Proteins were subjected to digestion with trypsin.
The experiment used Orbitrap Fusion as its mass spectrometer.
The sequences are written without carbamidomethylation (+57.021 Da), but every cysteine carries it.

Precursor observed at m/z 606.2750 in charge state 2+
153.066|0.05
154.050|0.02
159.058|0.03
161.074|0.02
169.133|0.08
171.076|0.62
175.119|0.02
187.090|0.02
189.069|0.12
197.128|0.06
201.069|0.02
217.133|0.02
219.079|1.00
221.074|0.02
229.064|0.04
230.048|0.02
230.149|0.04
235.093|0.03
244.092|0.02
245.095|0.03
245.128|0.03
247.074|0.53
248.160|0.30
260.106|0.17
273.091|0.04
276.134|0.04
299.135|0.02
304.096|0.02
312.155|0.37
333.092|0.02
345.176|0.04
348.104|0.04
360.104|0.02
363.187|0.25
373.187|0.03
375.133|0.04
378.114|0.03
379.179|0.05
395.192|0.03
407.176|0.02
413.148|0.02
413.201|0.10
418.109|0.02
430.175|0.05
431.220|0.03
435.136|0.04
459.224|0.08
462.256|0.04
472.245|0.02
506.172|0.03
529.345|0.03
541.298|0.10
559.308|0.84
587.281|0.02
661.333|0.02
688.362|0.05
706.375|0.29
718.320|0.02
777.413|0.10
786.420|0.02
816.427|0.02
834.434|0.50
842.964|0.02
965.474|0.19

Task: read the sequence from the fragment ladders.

Precursor neutral mass is 1210.535 Da (m/z 606.2750, charge state 2+).

y series, C-terminal residue first, counted from water plus a proton (19.018):
y2 248.160: +229.142 = a mass that would fit K + T
y3 363.187: +115.027 = D
y4 462.256: +99.069 = V
y5 559.308: +97.052 = P
y6 706.375: +147.067 = F
y7 777.413: +71.038 = A
y8 834.434: +57.021 = G
y9 965.474: +131.040 = M
Interval from the last y ion to the full peptide (MH+): 246.07 = a mass that would fit D + M

b series, read from the N-terminus, beginning at a proton (1.007):
b2 247.074: +246.067 = a mass that would fit D + M
b3 378.114: +131.040 = M
b4 435.136: +57.022 = G
b5 506.172: +71.036 = A

That gives [246.067 Da]MGAFPVD[229.142 Da]; these steps do not settle the rest.

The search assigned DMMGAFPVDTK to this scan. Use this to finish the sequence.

The gap of 246.067 is DM, calculated 246.067.
The gap of 229.142 is TK, calculated 229.143.
The whole peptide comes to 1210.536 Da, against 1210.535 measured.

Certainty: 99%
Peak labels:
mz,ion
248.160,y2
363.187,y3
462.256,y4
559.308,y5
706.375,y6
777.413,y7
834.434,y8
965.474,y9
247.074,b2
378.114,b3
435.136,b4
506.172,b5
230.149,y2-18
345.176,y3-18
541.298,y5-18
688.362,y6-18
816.427,y8-18
229.064,b2-18
360.104,b3-18
219.079,a2
161.074,internal-MG-28
169.133,internal-PV-28
189.069,internal-MG
197.128,internal-PV
217.133,internal-FP-28
245.128,internal-FP
260.106,internal-MGA
276.134,internal-GAF
312.155,internal-PVD
373.187,internal-GAFP
407.176,internal-MGAF
413.201,internal-PVDT
459.224,internal-FPVD